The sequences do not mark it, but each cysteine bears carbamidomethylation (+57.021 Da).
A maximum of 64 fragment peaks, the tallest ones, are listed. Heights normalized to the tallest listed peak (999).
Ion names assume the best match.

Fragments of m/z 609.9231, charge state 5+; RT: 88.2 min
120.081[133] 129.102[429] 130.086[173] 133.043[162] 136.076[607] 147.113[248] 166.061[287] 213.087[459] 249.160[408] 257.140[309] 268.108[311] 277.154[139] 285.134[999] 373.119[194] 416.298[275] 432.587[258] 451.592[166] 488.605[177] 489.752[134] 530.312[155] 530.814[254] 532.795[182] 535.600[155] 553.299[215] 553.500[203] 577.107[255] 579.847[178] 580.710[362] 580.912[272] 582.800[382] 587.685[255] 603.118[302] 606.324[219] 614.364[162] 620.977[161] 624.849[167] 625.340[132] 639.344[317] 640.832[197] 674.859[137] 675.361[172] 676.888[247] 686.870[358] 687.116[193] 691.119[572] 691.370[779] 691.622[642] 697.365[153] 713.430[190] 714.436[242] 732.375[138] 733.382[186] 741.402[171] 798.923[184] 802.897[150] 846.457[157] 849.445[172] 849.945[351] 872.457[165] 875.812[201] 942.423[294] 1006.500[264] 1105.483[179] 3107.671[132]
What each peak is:
120.081	imm F
129.102	y1-18
130.086	y1-17
147.113	y1
257.140	a2
285.134	b2
432.587	y11^3
451.592	y12^3
530.312	y9^2
579.847	y10^2
582.800	b10^2
606.324	precursor-18^5
639.344	b11^2
674.859	b12^2
675.361	b12^2 iso1
676.888	y12^2
691.370	y6
741.402	y13^2
798.923	y14^2
849.445	y15^2
Best match: FHHESRSLLGLATDEGHVVIRDITTNK
How sure: 0.90
Modified residues: none; Elemental formula: C132H213N41O42; Calculated monoisotopic mass: 3044.5792 Da; Mass error: -0.0 ppm; Bond coverage: 12 of 26; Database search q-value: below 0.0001; Organism: Trichoplusia ni; Measured neutral mass: 3044.579 Da; Order not shown by the fragments: F1-H2, H3-G10, V19-R21, D22-N26

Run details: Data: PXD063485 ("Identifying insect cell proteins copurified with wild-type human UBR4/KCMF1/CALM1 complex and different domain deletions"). Derived from Trichoplusia ni. Digested with trypsin. Which instrument and fragmentation? Orbitrap Exploris 480 and HCD.